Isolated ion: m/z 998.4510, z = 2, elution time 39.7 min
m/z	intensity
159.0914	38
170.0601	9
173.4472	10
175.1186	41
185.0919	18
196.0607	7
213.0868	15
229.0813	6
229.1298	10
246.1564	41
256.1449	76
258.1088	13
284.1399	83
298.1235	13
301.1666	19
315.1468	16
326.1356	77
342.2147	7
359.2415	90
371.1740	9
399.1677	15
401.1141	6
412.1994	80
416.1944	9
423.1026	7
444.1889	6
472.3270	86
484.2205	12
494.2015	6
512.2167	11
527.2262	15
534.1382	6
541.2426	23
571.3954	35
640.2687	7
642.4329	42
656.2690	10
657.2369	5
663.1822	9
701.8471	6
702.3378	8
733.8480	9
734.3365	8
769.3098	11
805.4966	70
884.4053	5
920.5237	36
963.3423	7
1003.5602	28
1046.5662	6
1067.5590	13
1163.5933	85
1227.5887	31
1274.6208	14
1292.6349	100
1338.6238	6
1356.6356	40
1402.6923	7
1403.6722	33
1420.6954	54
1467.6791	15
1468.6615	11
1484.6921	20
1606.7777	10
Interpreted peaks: imm(W) 159.0914, y1 175.1186, internal DP-CO 185.0919, internal DP 213.0868, b2 229.0813, y2-NH3 229.1298, y2 246.1564, internal PW-CO 256.1449, internal QE 258.1088, internal PW 284.1399, internal WQ 315.1468, b3 326.1356, y3-NH3 342.2147, y3 359.2415, internal DPW 399.1677, internal PWQ 412.1994, internal C[Carbamidomethyl]M[Oxidation]D 423.1026, internal WQE 444.1889, y4 472.3270, a4 484.2205, b4-H2O 494.2015, b4 512.2167, internal DPWQ 527.2262, internal PWQE 541.2426, y5 571.3954, b5 640.2687, y6 642.4329, y12-H2O++ 733.8480, y12-NH3++ 734.3365, b6 769.3098, y7 805.4966, y8 920.5237, y9-CH4SO 1003.5602, y9 1067.5590, y10-CH4SO 1163.5933, y10 1227.5887, y11-CH4SO 1292.6349, y11-H2O 1338.6238, y11 1356.6356, y12-CH4SO 1420.6954, y12-NH3 1467.6791, y12 1484.6921, y13-CH4SO 1606.7777
Rank 1: [Acetyl]-ADPWQEC[Carbamidomethyl]M[Oxidation]DYAVILAR
Confidence: high
Mods: acetylation on the N-terminus, carbamidomethylation on C7 and oxidation on M8; Molecular formula: C87H130N22O28S2; Calculated monoisotopic mass: 1994.8866 Da; Matched intensity: 87%; Cleavages seen: 14 of 15; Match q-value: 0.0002; From protein: Inositol monophosphatase 1 (Impa1, O55023); Taxon: Mus musculus; Observed mass: 1994.887 Da; Order not fixed by the main ion series: A1-D2

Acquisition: The sample derives from Mus musculus. Tissue lysed in RIPA buffer, acetone precipitated, reduced and alkylated, separated by SDS-PAGE, each lane cut into 15 slices and digested in-gel with trypsin; nanoLC-MS/MS on Orbitrap Fusion, 30 min C18 gradient, HCD, data-dependent label-free acquisition. Peptides were generated by digestion with trypsin. Note that the data were acquired on Orbitrap Fusion with HCD fragmentation.